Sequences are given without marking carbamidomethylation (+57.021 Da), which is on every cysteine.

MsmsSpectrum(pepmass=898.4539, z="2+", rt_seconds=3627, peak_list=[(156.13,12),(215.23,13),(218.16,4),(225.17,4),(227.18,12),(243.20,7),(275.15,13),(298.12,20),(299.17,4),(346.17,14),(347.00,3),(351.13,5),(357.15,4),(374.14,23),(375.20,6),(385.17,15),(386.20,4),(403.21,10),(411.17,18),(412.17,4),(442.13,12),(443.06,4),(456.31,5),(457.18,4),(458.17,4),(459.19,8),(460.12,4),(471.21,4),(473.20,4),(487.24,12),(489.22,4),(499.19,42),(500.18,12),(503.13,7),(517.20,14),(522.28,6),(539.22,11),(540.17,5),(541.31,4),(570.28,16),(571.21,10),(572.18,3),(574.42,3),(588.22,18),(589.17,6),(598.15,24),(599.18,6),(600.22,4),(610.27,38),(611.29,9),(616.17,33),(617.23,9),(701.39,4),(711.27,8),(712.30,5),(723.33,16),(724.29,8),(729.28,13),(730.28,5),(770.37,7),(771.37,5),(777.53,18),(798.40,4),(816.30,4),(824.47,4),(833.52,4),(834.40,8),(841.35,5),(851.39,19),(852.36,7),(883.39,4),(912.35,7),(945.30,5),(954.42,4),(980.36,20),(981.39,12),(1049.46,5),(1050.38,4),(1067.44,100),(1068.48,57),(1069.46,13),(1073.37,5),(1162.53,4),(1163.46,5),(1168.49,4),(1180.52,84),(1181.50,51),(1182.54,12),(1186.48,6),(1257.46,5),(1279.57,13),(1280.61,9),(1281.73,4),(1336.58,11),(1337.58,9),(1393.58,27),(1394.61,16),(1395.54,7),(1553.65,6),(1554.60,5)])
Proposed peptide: ELCGGVISEQIAQLAAH [firm, 99%]
Bonds covered: 15 of 16 | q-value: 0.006 | Observed mass: 1794.893 Da | Cleavage: one end was not made by the enzyme | Order taken from the database: E1-L2
Annotated peaks: y1 156.13 | y2 227.18 | y3 298.12 | y4 411.17 | y5 539.22 | y6 610.27 | y7 723.33 | y8 851.39 | y9 980.36 | y10 1067.44 | y11 1180.52 | y12 1279.57 | y13 1336.58 | y14 1393.58 | y15 1553.65 | y15^2 777.53 | b2 243.20 | b3 403.21 | b4 460.12 | b5 517.20 | b6 616.17 | b7 729.28 | b8 816.30 | b9 945.30 | b10 1073.37 | b11 1186.48 | b12 1257.46 | y5-NH3 522.28 | y8-NH3 834.40 | y10-H2O 1049.46 | y11-H2O 1162.53 | y11-NH3 1163.46 | b2-H2O 225.17 | b3-H2O 385.17 | b4-H2O 442.13 | b5-H2O 499.19 | b6-H2O 598.15 | b7-H2O 711.27 | b8-H2O 798.40 | b11-H2O 1168.49 | a5 489.22 | a6 588.22 | a7 701.39 | b3-H2O isotope 386.20 | y4 isotope 412.17 | b5-H2O isotope 500.18 | y6 isotope 611.29 | b6 isotope 617.23 | y7 isotope 724.29 | b7 isotope 730.28 | y8 isotope 852.36 | y9 isotope 981.39 | y10 isotope 1068.48 | y11 isotope 1181.50 | y12 isotope 1280.61 | y13 isotope 1337.58 | y14 isotope 1394.61 | y15 isotope 1554.60

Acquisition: This one is from Sus scrofa domesticus. Porcine articular cartilage explants were injured (cut) or left uninjured and cultured to study how damaged cartilage surfaces integrate. Newly synthesized proteins were labelled by pulsed SILAC (heavy arginine and lysine for 7 days after a light pre-culture) and the integration tissue was analysed by proteomics. Sample details: material: articular cartilage explant; medium: SILAC DMEM with 10% dialyzed FBS, heavy arginine and lysine. The enzyme used for digestion was trypsin. Fragment spectra were generated by HCD and measured on Orbitrap Fusion Lumos. Fragment m/z values are accurate only to about 0.5.